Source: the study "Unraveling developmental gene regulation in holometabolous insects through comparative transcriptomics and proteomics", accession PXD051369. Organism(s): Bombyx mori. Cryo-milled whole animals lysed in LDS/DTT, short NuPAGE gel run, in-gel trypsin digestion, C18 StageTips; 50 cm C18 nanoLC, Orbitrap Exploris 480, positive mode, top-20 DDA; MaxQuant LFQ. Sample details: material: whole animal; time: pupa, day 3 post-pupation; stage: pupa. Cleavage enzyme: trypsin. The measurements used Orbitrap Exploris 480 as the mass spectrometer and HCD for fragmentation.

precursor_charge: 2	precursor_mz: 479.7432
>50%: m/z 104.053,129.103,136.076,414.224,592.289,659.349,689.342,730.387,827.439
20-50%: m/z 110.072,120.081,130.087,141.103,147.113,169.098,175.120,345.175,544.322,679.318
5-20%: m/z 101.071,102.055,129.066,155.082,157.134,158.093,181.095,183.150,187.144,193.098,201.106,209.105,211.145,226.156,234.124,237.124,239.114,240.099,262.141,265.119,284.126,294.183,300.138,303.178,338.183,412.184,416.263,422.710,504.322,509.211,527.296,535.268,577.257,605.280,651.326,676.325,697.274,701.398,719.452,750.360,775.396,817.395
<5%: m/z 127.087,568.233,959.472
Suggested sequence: MPADQLGAR
P(correct): 0.99
Chemical formula: C39H67N13O13S
Precursor error: +1.7 ppm
Share of listed intensity explained: 49%
Cleavages seen: 7 of 8
Ions assigned:
mz,ion
101.071,imm. Q
104.053,imm. M
129.066,internal GA
141.103,internal PA-CO
158.093,y1-NH3
169.098,internal PA
175.120,y1
201.106,a2
284.126,internal PAD
300.138,b3
303.178,y3
412.184,internal PADQ
414.224,y8++
416.263,y4
527.296,y5-NH3
544.322,y5
659.349,y6
730.387,y7
827.439,y8
Another precursor seems to contribute: AHGQDLGAPGSC[Carbamidomethyl]LR, charge 3, m/z 480.23; its peaks: b2 209.105, b5 509.211, y4 535.268, y5 592.289, b7 679.318, y6 689.342, b8 750.360